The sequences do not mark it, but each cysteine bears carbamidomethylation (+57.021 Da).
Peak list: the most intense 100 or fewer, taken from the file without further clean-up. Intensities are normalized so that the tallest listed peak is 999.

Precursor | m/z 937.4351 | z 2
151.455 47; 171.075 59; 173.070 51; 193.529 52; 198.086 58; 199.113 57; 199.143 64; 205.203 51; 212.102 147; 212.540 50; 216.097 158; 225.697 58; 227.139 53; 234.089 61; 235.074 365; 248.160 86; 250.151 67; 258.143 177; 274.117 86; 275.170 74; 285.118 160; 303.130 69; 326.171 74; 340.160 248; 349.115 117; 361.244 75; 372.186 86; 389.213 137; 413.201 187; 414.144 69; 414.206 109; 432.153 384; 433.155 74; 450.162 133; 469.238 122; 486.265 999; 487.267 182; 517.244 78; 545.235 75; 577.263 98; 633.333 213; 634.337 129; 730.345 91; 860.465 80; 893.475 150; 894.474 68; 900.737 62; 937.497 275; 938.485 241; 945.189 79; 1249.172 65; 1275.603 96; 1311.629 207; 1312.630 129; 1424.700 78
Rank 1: M[+15.9949]SNTITTTNFNFPNQK (99%)
Modified residues: oxidation on M1 | Elemental formula: C80H124N22O28S | Calculated mass: 1872.8676 Da | Error: -6.4 ppm | Intensity explained: 64% | Backbone bonds with an ion: 8 of 15 | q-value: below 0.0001 | Source protein: Phosphoribosylaminoimidazole-succinocarboxamide synthase (purC, A5FGB9) | Position in protein: 1-16 | Residues the ladder does not order: M1-S2, T6-N11, Q15-K16
Peak annotations:
| m/z | ion |
|---|---|
| 275.170 | y(2) +QK |
| 389.213 | y(3) +N |
| 486.265 | y(4) +P |
| 633.333 | y(5) +F |
| 1311.629 | y(11) |
| 1424.700 | y(12) +I |
| 235.074 | b(2) +M[+15.9949]S |
| 349.115 | b(3) +N |
| 450.162 | b(4) +T |
| 258.143 | y(2)-NH3 |
| 372.186 | y(3)-NH3 |
| 469.238 | y(4)-NH3 |
| 730.345 | y(6)-NH3 |
| 171.075 | b(2)-CH4SO |
| 285.118 | b(3)-CH4SO |
| 432.153 | b(4)-H2O |
| 545.235 | b(5)-H2O |
| 198.086 | internal-NT-H2O |
| 212.102 | internal-PN |
| 216.097 | internal-NT |
| 303.130 | internal-SNT |
| 340.160 | internal-PNQ |
| 433.155 | b(4)-H2O 13C |
| 487.267 | y(4) 13C |
| 634.337 | y(5) 13C |
| 1312.630 | y(11) 13C |

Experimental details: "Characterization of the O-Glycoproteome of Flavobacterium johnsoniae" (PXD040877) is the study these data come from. The sample was taken from Flavobacterium johnsoniae UW101. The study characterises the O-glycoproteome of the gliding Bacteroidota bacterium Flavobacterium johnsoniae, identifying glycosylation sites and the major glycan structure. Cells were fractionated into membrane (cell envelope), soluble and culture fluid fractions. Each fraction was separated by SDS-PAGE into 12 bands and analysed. The sample: strain: UW101; material: soluble fraction; extract: SDS-PAGE gel bands, trypsin digest. Enzyme: trypsin. Spectra were acquired on Orbitrap Fusion Lumos.